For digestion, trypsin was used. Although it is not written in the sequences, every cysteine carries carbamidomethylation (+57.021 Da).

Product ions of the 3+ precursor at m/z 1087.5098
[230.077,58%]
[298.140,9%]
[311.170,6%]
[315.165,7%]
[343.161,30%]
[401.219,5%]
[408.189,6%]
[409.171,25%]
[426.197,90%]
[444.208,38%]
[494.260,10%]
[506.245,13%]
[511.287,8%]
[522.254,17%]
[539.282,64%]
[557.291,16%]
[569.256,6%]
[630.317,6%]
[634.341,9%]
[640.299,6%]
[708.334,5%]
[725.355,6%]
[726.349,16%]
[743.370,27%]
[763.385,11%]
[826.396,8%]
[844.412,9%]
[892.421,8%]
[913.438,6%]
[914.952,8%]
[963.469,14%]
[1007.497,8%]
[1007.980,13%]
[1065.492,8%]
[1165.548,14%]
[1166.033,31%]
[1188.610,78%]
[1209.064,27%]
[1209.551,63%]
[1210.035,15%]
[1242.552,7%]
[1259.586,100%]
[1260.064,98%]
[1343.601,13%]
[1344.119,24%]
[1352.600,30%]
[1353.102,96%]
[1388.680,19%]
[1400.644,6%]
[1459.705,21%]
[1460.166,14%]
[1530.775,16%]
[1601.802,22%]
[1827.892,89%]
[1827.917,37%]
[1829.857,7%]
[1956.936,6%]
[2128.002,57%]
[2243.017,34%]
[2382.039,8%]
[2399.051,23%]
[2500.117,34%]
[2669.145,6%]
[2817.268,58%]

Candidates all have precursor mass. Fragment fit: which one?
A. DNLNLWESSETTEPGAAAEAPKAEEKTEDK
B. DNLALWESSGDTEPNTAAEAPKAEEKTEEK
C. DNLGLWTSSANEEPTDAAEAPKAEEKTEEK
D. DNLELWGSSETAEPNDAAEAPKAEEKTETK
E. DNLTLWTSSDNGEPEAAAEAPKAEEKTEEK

E

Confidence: secure
Annotated peaks:
- 230.077: b2
- 298.140: internal-PEA
- 315.165: a3
- 343.161: b3
- 401.219: internal-TLW
- 426.197: b4-18
- 444.208: b4
- 506.245: y4
- 539.282: b5-18
- 557.291: b5
- 569.256: internal-PEAAAE
- 630.317: y11^2
- 634.341: y5
- 725.355: b6-18
- 726.349: b6-17
- 743.370: b6
- 763.385: y6
- 826.396: b7-18
- 844.412: b7
- 892.421: y7
- 913.438: b8-18
- 963.469: y8
- 1007.497: y19^2
- 1165.548: y22^2
- 1188.610: y10
- 1209.064: y23^2
- 1259.586: y24^2
- 1343.601: y25-18^2
- 1344.119: y25-17^2
- 1352.600: y25^2
- 1388.680: y12
- 1400.644: y26-17^2
- 1459.705: y13
- 1530.775: y14
- 1601.802: y15
- 1827.892: y17
- 1956.936: y18
- 2128.002: y20
- 2243.017: y21
- 2399.051: y23-18
- 2500.117: y24-18
- 2817.268: y26